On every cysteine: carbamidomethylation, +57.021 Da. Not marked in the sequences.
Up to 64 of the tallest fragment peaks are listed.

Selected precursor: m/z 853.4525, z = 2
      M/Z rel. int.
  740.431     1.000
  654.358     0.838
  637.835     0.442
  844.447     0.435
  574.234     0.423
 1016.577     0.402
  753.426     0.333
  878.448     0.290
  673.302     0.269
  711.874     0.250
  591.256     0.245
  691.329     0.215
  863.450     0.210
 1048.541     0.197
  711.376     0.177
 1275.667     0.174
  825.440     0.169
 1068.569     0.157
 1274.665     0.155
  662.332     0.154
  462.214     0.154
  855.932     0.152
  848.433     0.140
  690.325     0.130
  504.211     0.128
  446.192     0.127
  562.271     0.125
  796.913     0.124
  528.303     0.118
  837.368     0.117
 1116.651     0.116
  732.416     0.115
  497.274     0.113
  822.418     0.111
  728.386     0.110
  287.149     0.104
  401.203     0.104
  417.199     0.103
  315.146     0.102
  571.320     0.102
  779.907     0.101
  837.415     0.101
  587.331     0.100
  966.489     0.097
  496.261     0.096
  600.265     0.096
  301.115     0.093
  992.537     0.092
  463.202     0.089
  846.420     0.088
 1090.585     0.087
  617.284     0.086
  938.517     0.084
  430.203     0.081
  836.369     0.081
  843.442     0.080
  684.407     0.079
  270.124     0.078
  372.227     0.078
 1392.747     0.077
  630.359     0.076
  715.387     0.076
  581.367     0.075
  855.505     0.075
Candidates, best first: {"QWFEVYLPLSAQPK": "highly likely"}
Mods: none
Theoretical neutral mass: 1704.8875 Da
Mass error: +1.7 ppm
Bonds covered: 6 of 13
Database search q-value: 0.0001
Neutral mass: 1704.890 Da
Peak annotations:
287.149,a2
315.146,b2
372.227,y3
462.214,b3
497.274,internal PLSAQ
562.271,internal WFEV
574.234,b4-NH3
591.256,b4
662.332,a5
673.302,b5-NH3
690.325,b5
740.431,y7
836.369,b6-NH3
844.447,precursor-H2O^2
1016.577,y9

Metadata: The biological material was derived from Adineta vaga. Sample conditions: material: whole animal soluble protein extract. The proteins had been digested by trypsin. MS instrument: timsTOF Pro.